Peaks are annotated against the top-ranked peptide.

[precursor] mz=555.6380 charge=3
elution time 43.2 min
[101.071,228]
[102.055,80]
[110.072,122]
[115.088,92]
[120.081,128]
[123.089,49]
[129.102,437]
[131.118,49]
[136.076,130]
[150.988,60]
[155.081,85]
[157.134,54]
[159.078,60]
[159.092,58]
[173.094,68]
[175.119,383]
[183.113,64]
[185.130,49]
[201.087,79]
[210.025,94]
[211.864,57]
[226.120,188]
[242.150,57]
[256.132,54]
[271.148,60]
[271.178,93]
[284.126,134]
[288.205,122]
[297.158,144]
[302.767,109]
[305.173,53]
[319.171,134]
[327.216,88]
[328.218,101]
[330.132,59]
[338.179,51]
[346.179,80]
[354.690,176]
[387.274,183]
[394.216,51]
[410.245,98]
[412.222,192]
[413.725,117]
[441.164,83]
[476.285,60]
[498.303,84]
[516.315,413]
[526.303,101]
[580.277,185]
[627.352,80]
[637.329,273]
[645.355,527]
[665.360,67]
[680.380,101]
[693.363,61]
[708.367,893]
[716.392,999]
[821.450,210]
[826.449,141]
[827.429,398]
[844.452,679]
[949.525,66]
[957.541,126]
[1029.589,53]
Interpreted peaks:
101.07 → imm Q
102.06 → imm E
155.08 → internal PG
157.13 → internal AL-CO
173.09 → internal AE-CO
175.12 → y1
185.13 → internal AL
201.09 → internal AE
226.12 → internal PQ
242.15 → internal LQ
271.18 → y2-NH3
284.13 → internal PGE
288.21 → y2
297.16 → internal PQA
319.17 → b6(2+)
330.13 → internal AEE
346.18 → b7-NH3(2+)
354.69 → b7(2+)
387.27 → y3
394.22 → b4-H2O
412.22 → b4
413.73 → y7-H2O(2+)
498.30 → y4-H2O
516.32 → y4
580.28 → internal PGEPQA
627.35 → y11(2+)
637.33 → b6
645.36 → y5
708.37 → b7
716.39 → y6
821.45 → b8
826.45 → y7-H2O
827.43 → y7-NH3
844.45 → y7
949.53 → b9
957.54 → y8
Leading candidate: KPGEPQALQAEEVLR
Conf.: 0.99
Alternative assignments: none in contention
Calculated mass: 1663.8893 Da | Matched intensity: 76% | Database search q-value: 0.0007 | Species: Rattus norvegicus | Neutral mass: 1663.892 Da

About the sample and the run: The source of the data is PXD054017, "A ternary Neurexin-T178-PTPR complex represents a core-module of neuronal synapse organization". The study covers Mus musculus and Rattus norvegicus. Sample details: genotype: T178B knockdown (shRNA); treatment: affinity purification with anti-PTPRS; method: Q Exactive HF-X, HCD top25. The enzyme used for digestion was trypsin.